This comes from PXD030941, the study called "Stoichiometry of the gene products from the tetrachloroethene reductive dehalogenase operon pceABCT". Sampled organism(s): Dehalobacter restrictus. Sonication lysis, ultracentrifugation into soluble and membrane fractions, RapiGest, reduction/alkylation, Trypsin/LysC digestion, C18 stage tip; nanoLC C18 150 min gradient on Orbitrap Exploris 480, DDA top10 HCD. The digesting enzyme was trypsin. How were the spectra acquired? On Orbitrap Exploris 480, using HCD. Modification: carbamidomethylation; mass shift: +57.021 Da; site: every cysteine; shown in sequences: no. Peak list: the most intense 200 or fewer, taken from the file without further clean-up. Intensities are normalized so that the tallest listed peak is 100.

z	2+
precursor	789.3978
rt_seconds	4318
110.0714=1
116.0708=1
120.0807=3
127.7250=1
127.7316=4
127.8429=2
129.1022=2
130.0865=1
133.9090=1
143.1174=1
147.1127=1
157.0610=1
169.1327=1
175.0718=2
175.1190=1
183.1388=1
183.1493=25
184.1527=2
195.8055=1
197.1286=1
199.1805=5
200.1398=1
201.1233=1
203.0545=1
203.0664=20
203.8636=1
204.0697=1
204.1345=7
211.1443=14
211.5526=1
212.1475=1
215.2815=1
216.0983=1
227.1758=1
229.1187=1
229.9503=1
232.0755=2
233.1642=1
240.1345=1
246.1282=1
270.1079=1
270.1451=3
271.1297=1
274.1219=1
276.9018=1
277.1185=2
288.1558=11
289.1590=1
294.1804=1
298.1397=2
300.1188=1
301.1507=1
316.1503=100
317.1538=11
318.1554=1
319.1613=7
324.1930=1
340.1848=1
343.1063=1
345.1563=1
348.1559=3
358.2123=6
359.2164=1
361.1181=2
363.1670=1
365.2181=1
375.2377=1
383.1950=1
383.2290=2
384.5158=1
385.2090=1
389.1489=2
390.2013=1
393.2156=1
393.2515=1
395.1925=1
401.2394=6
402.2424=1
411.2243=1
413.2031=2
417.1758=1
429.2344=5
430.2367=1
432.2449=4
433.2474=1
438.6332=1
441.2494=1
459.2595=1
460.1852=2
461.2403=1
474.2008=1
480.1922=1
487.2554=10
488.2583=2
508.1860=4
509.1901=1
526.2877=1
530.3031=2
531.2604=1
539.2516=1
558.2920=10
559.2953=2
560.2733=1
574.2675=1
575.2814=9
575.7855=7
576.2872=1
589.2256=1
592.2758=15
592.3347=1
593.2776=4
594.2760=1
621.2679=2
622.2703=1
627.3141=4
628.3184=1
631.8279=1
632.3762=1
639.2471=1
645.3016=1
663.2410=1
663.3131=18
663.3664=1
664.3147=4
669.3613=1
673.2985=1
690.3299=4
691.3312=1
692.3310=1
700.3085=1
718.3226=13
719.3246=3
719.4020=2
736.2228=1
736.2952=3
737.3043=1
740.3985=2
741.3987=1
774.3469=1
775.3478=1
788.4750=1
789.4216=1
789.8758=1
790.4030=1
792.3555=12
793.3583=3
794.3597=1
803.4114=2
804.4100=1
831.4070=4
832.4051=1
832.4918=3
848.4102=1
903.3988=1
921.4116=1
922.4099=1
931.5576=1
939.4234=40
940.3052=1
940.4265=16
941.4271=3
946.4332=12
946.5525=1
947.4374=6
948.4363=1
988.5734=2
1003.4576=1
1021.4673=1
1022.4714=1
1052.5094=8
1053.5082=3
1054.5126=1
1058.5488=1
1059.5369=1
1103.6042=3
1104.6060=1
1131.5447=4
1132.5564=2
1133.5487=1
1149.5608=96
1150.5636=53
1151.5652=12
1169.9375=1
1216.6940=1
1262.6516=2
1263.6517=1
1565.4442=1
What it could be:
- SDLIPIFEACIDGK	0.99
Theoretical neutral mass: 1576.7807 Da
Explained intensity: 83%
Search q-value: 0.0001
Organism: Dehalobacter restrictus
Neutral mass: 1576.781 Da
Assigned peaks:
| m/z | ion |
|---|---|
| 120.0807 | immonium F |
| 129.1022 | y1-H2O |
| 130.0865 | y1-NH3 |
| 147.1127 | y1 |
| 175.0718 | a2 |
| 183.1493 | int. IP-CO |
| 184.1527 | int. IP-CO M+1 |
| 199.1805 | int. LI-CO |
| 201.1233 | int. DL-CO |
| 203.0664 | b2 |
| 204.0697 | b2 M+1 |
| 204.1345 | y2 |
| 211.1443 | int. IP |
| 212.1475 | int. IP M+1 |
| 227.1758 | int. LI |
| 229.1187 | int. DL |
| 232.0755 | int. AC |
| 246.1282 | int. CI-CO |
| 274.1219 | int. CI |
| 277.1185 | int. FE |
| 288.1558 | a3 |
| 289.1590 | a3 M+1 |
| 298.1397 | b3-H2O |
| 301.1507 | y3-H2O |
| 316.1503 | b3 |
| 317.1538 | b3 M+1 |
| 318.1554 | b3 M+2 |
| 319.1613 | y3 |
| 343.1063 | int. EAC-H2O |
| 345.1563 | int. ACI |
| 348.1559 | int. FEA |
| 358.2123 | int. PIF |
| 359.2164 | int. PIF M+1 |
| 361.1181 | int. EAC |
| 389.1489 | int. CID |
| 390.2013 | int. IFE |
| 401.2394 | a4 |
| 402.2424 | a4 M+1 |
| 411.2243 | b4-H2O |
| 429.2344 | b4 |
| 430.2367 | b4 M+1 |
| 432.2449 | y4 |
| 433.2474 | y4 M+1 |
| 460.1852 | int. ACID |
| 461.2403 | int. IFEA |
| 474.2008 | int. EACI |
| 487.2554 | int. PIFE |
| 488.2583 | int. PIFE M+1 |
| 508.1860 | int. FEAC |
| 509.1901 | int. FEAC M+1 |
| 526.2877 | b5 |
| 558.2920 | int. PIFEA |
| 559.2953 | int. PIFEA M+1 |
| 574.2675 | y5-H2O |
| 575.2814 | y10++ |
| 575.7855 | y10++ M+1 |
| 576.2872 | y10++ M+2 |
| 592.2758 | y5 |
| 593.2776 | y5 M+1 |
| 594.2760 | y5 M+2 |
| 631.8279 | y11++ |
| 645.3016 | y6-H2O |
| 663.3131 | y6 |
| 664.3147 | y6 M+1 |
| 718.3226 | int. PIFEAC |
| 719.3246 | int. PIFEAC M+1 |
| 774.3469 | y7-H2O |
| 775.3478 | y7-H2O M+1 |
| 792.3555 | y7 |
| 793.3583 | y7 M+1 |
| 794.3597 | y7 M+2 |
| 921.4116 | y8-H2O |
| 922.4099 | y8-H2O M+1 |
| 939.4234 | y8 |
| 940.4265 | y8 M+1 |
| 941.4271 | y8 M+2 |
| 1052.5094 | y9 |
| 1053.5082 | y9 M+1 |
| 1054.5126 | y9 M+2 |
| 1131.5447 | y10-H2O |
| 1132.5564 | y10-H2O M+1 |
| 1149.5608 | y10 |
| 1150.5636 | y10 M+1 |
| 1151.5652 | y10 M+2 |
| 1262.6516 | y11 |
| 1263.6517 | y11 M+1 |
Probably co-isolated: FSQLDGVLSGLSSIR/2 at m/z 789.93, with y1 175.1190, b3 363.1670, y3 375.2377, y6 632.3762, y7 719.4020, y8 832.4918, y9 931.5576, y10 988.5734, y11 1103.6042, y12 1216.6940